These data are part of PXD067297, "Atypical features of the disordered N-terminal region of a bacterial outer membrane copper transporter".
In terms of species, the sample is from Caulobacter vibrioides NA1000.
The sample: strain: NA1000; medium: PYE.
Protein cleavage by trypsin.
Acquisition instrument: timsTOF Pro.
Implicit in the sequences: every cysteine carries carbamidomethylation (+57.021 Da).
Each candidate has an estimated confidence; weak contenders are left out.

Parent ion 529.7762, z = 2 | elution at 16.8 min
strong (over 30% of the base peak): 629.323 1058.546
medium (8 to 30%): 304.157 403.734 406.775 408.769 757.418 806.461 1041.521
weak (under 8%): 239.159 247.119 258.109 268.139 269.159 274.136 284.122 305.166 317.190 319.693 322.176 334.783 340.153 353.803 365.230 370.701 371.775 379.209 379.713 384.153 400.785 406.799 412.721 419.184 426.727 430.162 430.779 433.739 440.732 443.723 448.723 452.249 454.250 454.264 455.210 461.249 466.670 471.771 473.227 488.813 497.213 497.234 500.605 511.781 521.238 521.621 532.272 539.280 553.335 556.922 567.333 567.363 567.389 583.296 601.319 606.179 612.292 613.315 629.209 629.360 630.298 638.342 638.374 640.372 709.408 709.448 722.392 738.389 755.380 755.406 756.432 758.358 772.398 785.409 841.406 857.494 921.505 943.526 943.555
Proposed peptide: DSVKPLN(deam)ER
Conf.: 99%
Theoretical neutral mass: 1057.5404 Da
Mass error: -2.4 ppm
Intensity explained: 56%
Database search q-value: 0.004
Precursor neutral mass: 1057.538 Da
Fragment matches: 304.157 = y2; 419.184 = y3; 532.272 = y4; 629.323 = y5; 757.418 = y6; 379.209 = y6^2+; 943.526 = y8; 640.372 = b6; 755.406 = b7; 612.292 = y5-NH3; 370.701 = y6-NH3^2+; 284.122 = b3-H2O; 274.136 = a3; 1058.546 = precursor; 454.264 = internal KPLN(deam); 455.210 = internal PLN(deam)E